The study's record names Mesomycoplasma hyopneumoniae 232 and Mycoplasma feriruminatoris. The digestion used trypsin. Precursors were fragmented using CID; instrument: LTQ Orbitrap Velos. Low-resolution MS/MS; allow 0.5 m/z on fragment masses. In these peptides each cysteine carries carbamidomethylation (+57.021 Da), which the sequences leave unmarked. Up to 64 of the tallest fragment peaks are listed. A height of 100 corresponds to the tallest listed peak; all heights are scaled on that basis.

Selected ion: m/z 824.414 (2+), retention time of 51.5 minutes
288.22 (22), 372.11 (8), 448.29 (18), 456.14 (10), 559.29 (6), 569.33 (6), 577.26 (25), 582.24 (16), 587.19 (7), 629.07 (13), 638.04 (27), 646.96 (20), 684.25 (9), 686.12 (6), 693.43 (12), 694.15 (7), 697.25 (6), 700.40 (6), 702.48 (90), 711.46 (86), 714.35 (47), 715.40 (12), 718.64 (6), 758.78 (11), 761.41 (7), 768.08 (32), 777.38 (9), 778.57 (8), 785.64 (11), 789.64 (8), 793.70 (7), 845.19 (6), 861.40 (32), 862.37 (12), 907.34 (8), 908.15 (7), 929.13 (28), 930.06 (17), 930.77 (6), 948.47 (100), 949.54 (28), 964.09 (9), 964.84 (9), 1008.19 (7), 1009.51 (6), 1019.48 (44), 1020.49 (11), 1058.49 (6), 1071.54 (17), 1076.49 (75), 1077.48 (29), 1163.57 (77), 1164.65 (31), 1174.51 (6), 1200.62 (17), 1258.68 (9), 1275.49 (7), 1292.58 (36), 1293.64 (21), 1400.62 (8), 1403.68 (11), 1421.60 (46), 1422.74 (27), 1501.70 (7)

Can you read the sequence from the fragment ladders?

A precursor at m/z 824.414 with charge 2+ means a neutral mass of 1646.813 Da.

y ladder, starting at 19.018 for water plus a proton, read from the C-terminus:
y? 448.29: +429.27 = an unassigned stretch
y? 577.26: +128.97 = E
y? 714.35: +137.09 = H
y? 861.40: +147.05 = F
y? 948.47: +87.07 = S
y? 1019.48: +71.01 = A
y? 1076.49: +57.01 = G
y? 1163.57: +87.08 = S
y? 1292.58: +129.01 = E
y? 1421.60: +129.02 = E
From the last y ion to the whole peptide (MH+): 226.22 = tentatively E + P, or L/I + L/I, order unknown

Take a proton (1.007) as the start and read the b series from the N-terminus:
b? 700.40: +699.39 = an unassigned stretch
b? 1071.54: +371.14 = an unassigned stretch
b? 1200.62: +129.08 = E
b? 1400.62: +200.00 = tentatively A + E, or L/I + S, or T + V, order unknown
b? 1501.70: +101.08 = T
Last b -> MH+ - H2O (whole peptide): 128.11 = K/Q

These steps get as far as [gap 226.22]EESGASFHE[gap 200.00]T(K/Q), leaving the gaps open.

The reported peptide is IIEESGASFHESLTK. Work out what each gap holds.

II weighs 226.168, for the gap of 226.22.
SL weighs 200.116, for the gap of 200.00.
Calculated mass 1646.815 Da; observed 1646.813 Da.

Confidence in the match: firm
Fragment annotation:
* 448.29 = y4
* 559.29 = y5-H2O
* 577.26 = y5
* 582.24 = y11 2+
* 646.96 = y12 2+
* 697.25 = y6-NH3
* 700.40 = b7
* 702.48 = y13-H2O 2+
* 711.46 = y13 2+
* 714.35 = y6
* 715.40 = y6 iso1
* 768.08 = y14 2+
* 861.40 = y7
* 862.37 = y7 iso1
* 948.47 = y8
* 949.54 = y8 iso1
* 1019.48 = y9
* 1020.49 = y9 iso1
* 1058.49 = y10-H2O
* 1071.54 = b10
* 1076.49 = y10
* 1077.48 = y10 iso1
* 1163.57 = y11
* 1164.65 = y11 iso1
* 1200.62 = b11
* 1275.49 = y12-NH3
* 1292.58 = y12
* 1293.64 = y12 iso1
* 1400.62 = b13
* 1403.68 = y13-H2O
* 1421.60 = y13
* 1422.74 = y13 iso1
* 1501.70 = b14